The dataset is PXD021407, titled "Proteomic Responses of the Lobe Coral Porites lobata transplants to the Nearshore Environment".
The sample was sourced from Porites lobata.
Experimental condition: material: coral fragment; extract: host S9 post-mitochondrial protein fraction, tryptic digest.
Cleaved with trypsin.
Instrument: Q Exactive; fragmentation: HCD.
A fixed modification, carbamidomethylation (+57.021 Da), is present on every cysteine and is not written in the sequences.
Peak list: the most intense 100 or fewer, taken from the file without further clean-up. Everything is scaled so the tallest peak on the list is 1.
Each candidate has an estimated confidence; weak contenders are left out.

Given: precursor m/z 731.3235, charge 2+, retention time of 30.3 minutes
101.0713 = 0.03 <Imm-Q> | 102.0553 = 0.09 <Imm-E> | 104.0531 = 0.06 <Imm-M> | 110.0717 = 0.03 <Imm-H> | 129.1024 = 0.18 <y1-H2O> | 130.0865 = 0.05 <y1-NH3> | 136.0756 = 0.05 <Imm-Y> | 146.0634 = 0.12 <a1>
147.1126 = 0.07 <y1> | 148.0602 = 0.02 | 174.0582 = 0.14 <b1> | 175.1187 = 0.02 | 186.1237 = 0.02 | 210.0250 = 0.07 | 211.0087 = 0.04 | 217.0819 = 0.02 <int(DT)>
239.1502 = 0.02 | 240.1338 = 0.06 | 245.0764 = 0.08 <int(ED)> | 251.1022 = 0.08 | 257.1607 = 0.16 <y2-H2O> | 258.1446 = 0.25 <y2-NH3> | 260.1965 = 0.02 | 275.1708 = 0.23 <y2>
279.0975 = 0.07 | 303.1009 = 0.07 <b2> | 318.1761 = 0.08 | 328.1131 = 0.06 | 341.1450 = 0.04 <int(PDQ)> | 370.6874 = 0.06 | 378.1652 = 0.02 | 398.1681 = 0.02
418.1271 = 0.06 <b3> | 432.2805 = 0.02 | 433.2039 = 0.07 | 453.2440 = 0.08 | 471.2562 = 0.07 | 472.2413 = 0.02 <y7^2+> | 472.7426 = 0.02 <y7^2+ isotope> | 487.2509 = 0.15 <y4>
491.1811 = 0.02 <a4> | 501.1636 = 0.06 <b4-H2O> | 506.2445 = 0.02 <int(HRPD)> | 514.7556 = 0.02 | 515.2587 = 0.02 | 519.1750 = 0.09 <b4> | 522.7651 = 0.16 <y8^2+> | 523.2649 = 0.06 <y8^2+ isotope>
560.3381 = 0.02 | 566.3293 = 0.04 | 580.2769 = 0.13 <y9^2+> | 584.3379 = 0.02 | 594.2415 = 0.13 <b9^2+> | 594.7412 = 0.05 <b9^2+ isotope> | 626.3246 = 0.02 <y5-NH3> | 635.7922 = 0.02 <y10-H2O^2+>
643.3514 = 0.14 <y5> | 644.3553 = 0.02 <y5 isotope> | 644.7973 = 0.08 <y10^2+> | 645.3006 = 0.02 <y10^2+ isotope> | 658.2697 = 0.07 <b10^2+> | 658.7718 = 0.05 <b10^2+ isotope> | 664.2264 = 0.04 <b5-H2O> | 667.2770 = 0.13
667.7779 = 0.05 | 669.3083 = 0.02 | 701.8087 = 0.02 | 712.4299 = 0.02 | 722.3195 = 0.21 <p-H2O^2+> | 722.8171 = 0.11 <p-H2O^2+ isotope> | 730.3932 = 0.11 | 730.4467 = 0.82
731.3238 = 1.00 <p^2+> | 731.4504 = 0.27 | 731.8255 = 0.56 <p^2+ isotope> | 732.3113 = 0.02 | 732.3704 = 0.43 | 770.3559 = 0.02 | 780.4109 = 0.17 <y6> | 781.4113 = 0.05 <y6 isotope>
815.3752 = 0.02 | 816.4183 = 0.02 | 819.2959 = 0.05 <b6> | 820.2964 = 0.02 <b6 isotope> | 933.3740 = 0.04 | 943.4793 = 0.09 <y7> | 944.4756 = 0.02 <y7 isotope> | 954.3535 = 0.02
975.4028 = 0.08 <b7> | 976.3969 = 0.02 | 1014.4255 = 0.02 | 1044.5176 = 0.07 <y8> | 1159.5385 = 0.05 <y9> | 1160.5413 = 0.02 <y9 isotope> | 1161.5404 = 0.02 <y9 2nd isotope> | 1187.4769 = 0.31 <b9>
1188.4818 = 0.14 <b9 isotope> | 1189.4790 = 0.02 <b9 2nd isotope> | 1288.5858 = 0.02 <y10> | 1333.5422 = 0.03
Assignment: [Acetyl]-MEDTYHRPDQK - 99%
PTMs: acetylation on the N-terminus
Chemical formula: C61H92N18O22S
Theoretical neutral mass: 1460.6354 Da
Bond coverage: 9 of 10
From protein: Transketolase (PLOB_00019217, A0ABN8REJ6)
Position in protein: 1-11
Neutral mass: 1460.632 Da
Order not shown by the fragments: P8-D9